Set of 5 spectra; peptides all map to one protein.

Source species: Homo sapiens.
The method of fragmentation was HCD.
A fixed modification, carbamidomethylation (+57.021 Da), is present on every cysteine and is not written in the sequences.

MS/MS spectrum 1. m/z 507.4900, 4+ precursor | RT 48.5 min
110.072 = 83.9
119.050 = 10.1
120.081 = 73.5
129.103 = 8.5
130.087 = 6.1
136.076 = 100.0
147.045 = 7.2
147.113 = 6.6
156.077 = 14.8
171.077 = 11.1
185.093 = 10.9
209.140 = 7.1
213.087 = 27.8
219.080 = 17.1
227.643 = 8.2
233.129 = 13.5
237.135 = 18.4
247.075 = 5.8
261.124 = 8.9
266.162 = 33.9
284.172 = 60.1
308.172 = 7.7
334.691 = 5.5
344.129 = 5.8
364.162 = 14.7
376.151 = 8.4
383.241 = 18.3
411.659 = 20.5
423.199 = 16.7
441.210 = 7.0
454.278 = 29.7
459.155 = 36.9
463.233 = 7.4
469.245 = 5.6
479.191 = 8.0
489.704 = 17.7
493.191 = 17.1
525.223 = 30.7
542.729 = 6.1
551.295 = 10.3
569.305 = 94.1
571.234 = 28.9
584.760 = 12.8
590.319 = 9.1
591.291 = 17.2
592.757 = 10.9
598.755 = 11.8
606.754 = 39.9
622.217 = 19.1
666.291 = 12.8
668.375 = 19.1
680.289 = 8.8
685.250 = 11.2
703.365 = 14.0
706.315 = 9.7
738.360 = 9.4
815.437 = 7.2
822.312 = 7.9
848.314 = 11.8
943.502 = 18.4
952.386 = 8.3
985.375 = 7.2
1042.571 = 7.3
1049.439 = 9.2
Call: YPDMDPEHVGAFVDAVHK
Confidence: 0.95
Not ruled out: none found
Assignments: 136.076 Y immonium; 569.305 y5+; 110.072 H immonium; 120.081 F immonium; 284.172 y2+; 606.754 b11++; 459.155 internal PDMD; 266.162 y2-H2O+; 454.278 y4+; 571.234 b10++; 213.087 internal PD; 622.217 b5+; 668.375 y6+; 237.135 internal HV; 943.502 y9+; 383.241 y3+; 591.291 internal PEHVGA; 219.080 internal DM-CO; 493.191 b8++; 423.199 internal EHVG; 364.162 internal PEH; 703.365 y13++; 233.129 a2+; 848.314 b7+; 685.250 internal PDMDPE; 185.093 internal PD-CO; 551.295 y5-H2O+; 590.319 y11++; 261.124 b2+; 680.289 b12++; 129.103 y1-H2O+; 376.151 b3+; 227.643 y4++; 479.191 internal DPEH; 308.172 internal AVH; 463.233 internal PEHV; 1042.571 y10+; 985.375 b8+; 815.437 y7+; 209.140 internal HV-CO; 147.113 y1+; 542.729 b9++; 130.087 y1-NH3+; 247.075 internal DM; 344.129 internal PDM; 469.245 y13+++; 334.691 y6++

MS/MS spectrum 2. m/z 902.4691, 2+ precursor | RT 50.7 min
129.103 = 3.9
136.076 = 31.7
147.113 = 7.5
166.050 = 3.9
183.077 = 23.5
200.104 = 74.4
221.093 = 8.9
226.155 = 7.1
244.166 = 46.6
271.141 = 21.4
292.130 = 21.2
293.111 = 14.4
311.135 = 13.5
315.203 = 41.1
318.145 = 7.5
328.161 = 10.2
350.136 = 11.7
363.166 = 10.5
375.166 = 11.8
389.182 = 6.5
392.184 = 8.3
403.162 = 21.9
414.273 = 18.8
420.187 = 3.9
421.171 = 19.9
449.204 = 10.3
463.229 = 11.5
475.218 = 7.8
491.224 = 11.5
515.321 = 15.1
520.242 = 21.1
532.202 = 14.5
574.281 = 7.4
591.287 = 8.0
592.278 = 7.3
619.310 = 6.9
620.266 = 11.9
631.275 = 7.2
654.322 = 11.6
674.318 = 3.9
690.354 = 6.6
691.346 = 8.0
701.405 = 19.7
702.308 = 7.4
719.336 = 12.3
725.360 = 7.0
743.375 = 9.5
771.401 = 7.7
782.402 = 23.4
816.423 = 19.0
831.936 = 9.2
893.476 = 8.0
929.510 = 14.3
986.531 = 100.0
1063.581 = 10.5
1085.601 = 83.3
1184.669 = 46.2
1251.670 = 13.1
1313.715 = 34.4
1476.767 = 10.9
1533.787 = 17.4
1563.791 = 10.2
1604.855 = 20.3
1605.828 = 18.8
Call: AQAGYEVVGLDWTVAPK
Confidence: 0.99
Not ruled out: none found
Assignments: 986.531 y9+; 1085.601 y10+; 200.104 b2+; 244.166 y2+; 1184.669 y11+; 315.203 y3+; 1313.715 y12+; 136.076 Y immonium; 183.077 b2-NH3+; 403.162 internal DWT; 271.141 b3+; 292.130 internal AGY; 421.171 internal AGYE; 701.405 y6+; 816.423 y7+; 414.273 y4+; 1533.787 y14+; 515.321 y5+; 293.111 internal YE; 929.510 y8+; 311.135 b4-NH3+; 719.336 b7+; 620.266 b6+; 350.136 internal GYE; 463.229 a5+; 491.224 b5+; 1476.767 y13+; 449.204 internal GYEV; 328.161 b4+; 221.093 internal GY; 392.184 internal YEV; 691.346 a7+; 147.113 y1+; 702.308 b7-NH3+; 226.155 y2-H2O+; 129.103 y1-H2O+; 420.187 internal QAGY

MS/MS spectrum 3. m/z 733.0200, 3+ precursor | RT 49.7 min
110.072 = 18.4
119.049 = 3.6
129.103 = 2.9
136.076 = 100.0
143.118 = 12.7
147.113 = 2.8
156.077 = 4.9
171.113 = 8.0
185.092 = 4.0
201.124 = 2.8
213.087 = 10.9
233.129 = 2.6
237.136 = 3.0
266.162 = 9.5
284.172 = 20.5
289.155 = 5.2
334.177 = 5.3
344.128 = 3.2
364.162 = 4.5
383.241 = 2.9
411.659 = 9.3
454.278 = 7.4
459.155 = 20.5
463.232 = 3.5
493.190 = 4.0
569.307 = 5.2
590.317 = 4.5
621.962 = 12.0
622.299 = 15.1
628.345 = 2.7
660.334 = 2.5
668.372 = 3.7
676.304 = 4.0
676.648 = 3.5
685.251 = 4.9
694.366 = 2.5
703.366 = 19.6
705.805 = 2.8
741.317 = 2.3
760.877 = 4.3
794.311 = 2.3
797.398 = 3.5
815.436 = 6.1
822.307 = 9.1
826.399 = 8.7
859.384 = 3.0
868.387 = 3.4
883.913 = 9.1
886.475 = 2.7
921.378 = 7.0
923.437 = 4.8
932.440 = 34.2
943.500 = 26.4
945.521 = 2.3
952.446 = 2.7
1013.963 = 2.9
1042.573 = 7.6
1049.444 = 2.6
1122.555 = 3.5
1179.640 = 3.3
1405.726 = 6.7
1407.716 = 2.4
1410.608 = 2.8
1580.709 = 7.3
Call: GLYPDMDPEHVGAFVDAVHK
Confidence: 0.99
Not ruled out: none found
Assignments: 136.076 Y immonium; 932.440 y17++; 943.500 y9+; 459.155 internal PDMD; 284.172 y2+; 703.366 y13++; 110.072 H immonium; 622.299 y17+++ M+1; 143.118 a2+; 621.962 y17+++; 213.087 internal PD; 266.162 y2-H2O+; 883.913 y16++; 826.399 y15++; 171.113 b2+; 1042.573 y10+; 454.278 y4+; 1405.726 y13+; 815.436 y7+; 334.177 b3+; 569.307 y5+; 685.251 internal PDMDPE; 923.437 y17-H2O++; 364.162 internal PEH; 590.317 y11++; 760.877 y14++; 185.092 internal PD-CO; 668.372 y6+; 463.232 internal PEHV; 344.128 internal PDM; 237.136 internal HV; 129.103 y1-H2O+; 383.241 y3+; 1013.963 y18++; 147.113 y1+; 886.475 y8+; 694.366 y13-H2O++

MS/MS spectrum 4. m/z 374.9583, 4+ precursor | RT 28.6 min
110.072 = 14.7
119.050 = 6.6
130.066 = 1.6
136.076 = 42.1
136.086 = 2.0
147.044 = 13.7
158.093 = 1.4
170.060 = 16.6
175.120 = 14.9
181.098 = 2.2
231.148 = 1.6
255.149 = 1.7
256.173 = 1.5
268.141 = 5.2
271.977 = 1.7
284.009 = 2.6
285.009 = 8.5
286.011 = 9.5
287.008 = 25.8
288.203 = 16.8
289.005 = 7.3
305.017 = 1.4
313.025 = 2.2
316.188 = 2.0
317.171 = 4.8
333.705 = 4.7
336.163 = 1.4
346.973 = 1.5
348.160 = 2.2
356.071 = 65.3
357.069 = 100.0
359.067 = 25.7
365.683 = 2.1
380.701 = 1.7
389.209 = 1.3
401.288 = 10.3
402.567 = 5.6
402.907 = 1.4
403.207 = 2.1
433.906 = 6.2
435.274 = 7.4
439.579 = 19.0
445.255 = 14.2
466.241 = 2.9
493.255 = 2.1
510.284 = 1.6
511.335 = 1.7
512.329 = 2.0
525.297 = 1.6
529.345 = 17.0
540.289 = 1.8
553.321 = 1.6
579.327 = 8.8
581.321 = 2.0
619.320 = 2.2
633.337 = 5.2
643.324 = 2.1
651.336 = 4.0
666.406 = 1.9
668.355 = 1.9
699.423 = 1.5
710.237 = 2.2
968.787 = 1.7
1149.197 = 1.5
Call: YQRPQASHQLLR
Confidence: 0.99
Not ruled out: none found
Assignments: 136.076 Y immonium; 529.345 y4+; 288.203 y2+; 175.120 y1+; 110.072 H immonium; 445.255 y11+++; 401.288 y3+; 402.567 y10+++; 333.705 y5++; 466.241 internal SHQL; 666.406 y5+; 511.335 y4-H2O+; 525.297 y9++; 158.093 y1-NH3+

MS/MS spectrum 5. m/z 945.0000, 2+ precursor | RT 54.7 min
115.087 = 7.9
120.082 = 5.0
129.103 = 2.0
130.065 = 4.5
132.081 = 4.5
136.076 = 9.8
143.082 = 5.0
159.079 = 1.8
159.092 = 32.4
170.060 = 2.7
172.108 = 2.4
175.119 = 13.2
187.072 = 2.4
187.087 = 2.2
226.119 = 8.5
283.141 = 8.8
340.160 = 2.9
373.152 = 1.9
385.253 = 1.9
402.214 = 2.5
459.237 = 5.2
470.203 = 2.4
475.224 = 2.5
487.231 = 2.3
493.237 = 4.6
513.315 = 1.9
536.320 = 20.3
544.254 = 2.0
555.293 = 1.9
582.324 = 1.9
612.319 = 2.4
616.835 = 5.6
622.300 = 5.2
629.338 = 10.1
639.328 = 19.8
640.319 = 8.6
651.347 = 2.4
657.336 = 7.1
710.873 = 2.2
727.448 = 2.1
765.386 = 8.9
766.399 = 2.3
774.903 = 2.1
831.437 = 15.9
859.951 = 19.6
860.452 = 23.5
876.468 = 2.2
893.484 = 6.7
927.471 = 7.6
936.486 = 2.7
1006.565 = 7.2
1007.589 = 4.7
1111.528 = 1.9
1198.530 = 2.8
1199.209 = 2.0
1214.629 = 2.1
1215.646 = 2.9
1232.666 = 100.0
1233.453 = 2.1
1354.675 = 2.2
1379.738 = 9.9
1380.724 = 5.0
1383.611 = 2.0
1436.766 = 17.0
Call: GLGPQGFPELKNDTFLR
Confidence: 0.99
Not ruled out: none found
Assignments: 1232.666 y10+; 860.452 y15++ M+1; 536.320 y4+; 639.328 b7-H2O+; 859.951 y15++; 1436.766 y12+; 831.437 y14++; 175.119 y1+; 629.338 a7+; 1379.738 y11+; 765.386 y6+; 283.141 internal GPQ; 640.319 b7-NH3+; 226.119 internal PQ; 1006.565 y8+; 657.336 b7+; 893.484 y7+; 616.835 y10++; 120.082 F immonium; 493.237 b6-NH3+; 1215.646 y10-NH3+; 340.160 internal GPQG; 936.486 prec-NH3++; 651.347 y5+; 876.468 y7-NH3+; 582.324 internal PELKN

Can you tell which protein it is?
Uroporphyrinogen decarboxylase (UROD, P06132).

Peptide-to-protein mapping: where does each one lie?
GLGPQGFPELKNDTFLR (5-21), YQRPQASHQLLR (182-193), AQAGYEVVGLDWTVAPK (273-289), GLYPDMDPEHVGAFVDAVHK (340-359), YPDMDPEHVGAFVDAVHK (342-359).

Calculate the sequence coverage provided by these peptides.
66 of 367 residues; coverage 18%.